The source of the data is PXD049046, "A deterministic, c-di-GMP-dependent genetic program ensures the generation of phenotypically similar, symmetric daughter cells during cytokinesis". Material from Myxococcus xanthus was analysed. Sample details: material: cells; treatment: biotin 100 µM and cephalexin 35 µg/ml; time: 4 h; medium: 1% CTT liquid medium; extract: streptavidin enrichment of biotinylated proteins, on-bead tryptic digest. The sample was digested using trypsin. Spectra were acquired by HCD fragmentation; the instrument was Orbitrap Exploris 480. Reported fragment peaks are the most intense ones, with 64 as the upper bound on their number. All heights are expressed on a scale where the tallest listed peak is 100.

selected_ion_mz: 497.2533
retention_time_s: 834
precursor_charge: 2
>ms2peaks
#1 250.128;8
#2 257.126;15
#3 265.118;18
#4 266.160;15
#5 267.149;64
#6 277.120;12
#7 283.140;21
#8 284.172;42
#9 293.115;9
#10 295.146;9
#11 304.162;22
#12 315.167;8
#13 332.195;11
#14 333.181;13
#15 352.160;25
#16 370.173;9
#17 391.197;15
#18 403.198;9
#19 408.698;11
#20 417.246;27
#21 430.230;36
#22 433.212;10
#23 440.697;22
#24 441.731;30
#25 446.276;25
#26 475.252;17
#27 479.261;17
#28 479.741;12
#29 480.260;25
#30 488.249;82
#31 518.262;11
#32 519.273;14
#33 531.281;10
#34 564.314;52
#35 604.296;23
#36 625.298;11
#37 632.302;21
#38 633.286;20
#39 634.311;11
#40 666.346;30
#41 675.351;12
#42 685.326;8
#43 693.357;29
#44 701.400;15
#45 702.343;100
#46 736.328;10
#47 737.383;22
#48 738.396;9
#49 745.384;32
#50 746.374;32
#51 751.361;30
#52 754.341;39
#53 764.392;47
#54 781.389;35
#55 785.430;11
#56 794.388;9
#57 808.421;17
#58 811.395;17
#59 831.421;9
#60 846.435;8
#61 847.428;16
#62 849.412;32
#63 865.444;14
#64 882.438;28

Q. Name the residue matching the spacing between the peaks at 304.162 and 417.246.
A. It works out to 113.084, which fits leucine or isoleucine (L/I) (residue mass 113.084).

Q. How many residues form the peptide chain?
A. Number of residues: 8.

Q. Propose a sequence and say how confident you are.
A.
#1 QTAEFIER | 99%

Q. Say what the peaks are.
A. 283.140 = b(3)-H2O, 304.162 = y(2), 417.246 = y(3), 488.249 = parent-H2O^2+, 564.314 = y(4), 675.351 = y(5)-H2O, 693.357 = y(5), 764.392 = y(6), 847.428 = y(7)-H2O, 865.444 = y(7)

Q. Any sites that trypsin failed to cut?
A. There are none.